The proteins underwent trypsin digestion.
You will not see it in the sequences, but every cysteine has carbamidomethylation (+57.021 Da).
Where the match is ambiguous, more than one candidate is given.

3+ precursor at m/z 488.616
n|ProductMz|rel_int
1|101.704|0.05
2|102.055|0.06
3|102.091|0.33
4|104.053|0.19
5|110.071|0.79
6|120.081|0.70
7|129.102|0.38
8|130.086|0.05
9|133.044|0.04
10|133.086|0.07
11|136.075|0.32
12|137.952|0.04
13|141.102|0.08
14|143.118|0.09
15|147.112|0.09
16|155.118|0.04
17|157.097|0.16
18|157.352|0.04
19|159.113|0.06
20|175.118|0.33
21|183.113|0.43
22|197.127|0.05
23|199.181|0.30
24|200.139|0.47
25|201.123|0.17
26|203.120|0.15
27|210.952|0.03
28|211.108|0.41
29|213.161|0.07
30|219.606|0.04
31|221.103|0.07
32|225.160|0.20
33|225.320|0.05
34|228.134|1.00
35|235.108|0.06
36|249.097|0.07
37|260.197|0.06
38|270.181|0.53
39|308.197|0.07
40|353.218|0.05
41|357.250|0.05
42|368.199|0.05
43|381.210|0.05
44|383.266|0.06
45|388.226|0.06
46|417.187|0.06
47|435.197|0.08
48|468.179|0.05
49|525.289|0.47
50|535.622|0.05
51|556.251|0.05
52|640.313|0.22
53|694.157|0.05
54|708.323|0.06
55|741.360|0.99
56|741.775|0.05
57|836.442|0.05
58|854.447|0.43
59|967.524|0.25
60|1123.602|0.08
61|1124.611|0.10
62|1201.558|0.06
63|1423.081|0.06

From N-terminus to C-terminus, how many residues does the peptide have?
Its length is 13 residues.

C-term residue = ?
R, that is, arginine.

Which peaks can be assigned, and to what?
175.118 [y1]; 388.226 [y3]; 525.289 [y4]; 640.313 [y5]; 741.360 [y6]; 854.447 [y7]; 967.524 [y8]; 1123.602 [y10]; 228.134 [b2]; 836.442 [y7-H2O]; 211.108 [b2-NH3]; 381.210 [b4-NH3]; 200.139 [a2]; 129.102 [internal GV-CO]; 157.097 [internal GV]; 213.161 [internal VL]; 270.181 [internal IGV]; 383.266 [internal IGVL]; 468.179 [internal TDHN]; 110.071 [Imm-H]; 1124.611 [y10 13C]

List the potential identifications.
LNIGVLITDHNVR
Confidence: high, 99%

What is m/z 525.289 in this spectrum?
What appears at m/z 525.289 is y4, namely the last 4 residues (HNVR), charge 1+.